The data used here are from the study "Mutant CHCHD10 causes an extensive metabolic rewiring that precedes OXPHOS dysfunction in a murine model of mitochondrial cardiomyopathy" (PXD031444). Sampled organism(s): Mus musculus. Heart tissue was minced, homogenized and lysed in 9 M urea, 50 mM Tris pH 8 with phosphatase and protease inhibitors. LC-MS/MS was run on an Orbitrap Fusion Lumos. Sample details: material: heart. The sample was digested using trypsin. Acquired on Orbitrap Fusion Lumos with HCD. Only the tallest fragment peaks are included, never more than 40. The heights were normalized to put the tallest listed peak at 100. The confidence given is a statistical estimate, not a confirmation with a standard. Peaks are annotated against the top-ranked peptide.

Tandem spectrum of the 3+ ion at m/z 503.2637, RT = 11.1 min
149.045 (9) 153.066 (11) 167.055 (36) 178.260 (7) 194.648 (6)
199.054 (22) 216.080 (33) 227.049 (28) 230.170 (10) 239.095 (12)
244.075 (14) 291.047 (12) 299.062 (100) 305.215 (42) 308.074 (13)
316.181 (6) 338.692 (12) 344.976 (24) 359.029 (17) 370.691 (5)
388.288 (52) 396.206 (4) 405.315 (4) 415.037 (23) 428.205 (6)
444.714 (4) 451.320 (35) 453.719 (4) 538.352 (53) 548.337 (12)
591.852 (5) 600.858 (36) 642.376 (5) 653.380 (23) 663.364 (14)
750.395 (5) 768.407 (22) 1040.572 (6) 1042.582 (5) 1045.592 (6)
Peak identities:
  451.320 y1
  538.352 y2
  653.380 y3
  768.407 y4
  600.858 y5^2
  308.074 b2
  370.691 b3^2
  428.205 b4^2
  750.395 y4-H2O
  591.852 y5-H2O^2
  244.075 b2-CH4SO
  663.364 internal K[TMTpro]DD
  305.215 cleaved tag
ID: C[Carbamidomethyl]M[Oxidation]K[TMTpro]DDSK[TMTpro]
Match confidence: 0.99
Modified residues: carbamidomethylation on C1, oxidation on M2, a TMTpro tag on K3 and a TMTpro tag on K7
Elemental formula: C49[13C]14H108N12[15N]4O21S2
Calculated mass: 1506.7667 Da
Precursor mass error: +1.7 ppm
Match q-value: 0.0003
Protein's organism: Mus musculus
Order not fixed by the main ion series: C1-M2